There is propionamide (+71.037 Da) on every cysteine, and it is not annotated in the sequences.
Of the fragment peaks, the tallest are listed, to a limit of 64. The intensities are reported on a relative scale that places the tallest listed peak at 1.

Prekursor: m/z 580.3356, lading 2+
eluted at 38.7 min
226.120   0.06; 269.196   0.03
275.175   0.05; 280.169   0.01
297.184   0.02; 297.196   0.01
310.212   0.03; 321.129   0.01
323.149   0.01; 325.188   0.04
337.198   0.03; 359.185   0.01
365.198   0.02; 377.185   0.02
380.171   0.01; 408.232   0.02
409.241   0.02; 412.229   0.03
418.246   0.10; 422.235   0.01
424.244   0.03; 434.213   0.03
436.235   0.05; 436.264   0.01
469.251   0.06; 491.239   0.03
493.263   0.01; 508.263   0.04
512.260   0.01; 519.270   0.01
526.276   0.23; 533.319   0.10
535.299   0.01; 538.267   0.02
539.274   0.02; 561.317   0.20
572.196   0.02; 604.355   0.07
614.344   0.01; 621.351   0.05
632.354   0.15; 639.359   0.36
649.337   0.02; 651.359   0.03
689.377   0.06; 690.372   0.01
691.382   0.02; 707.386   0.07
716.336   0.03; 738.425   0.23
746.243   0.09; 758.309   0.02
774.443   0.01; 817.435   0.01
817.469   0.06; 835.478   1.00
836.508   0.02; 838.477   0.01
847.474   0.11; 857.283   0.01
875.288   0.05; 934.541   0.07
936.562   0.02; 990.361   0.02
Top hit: QPVPFGLVRF
Probability: 30%
Alternatives: none found
Ions assigned: y6 (738.425); y7 (835.478); y7++ (418.246); y8 (934.541); b2 (226.120); b3 (325.188); b4 (422.235); b8 (838.477); a3 (297.196)

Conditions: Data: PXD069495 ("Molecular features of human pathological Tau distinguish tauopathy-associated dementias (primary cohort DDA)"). The sample derives from Homo sapiens. The protein sample was treated with trypsin for digestion. Data were collected on timsTOF Pro.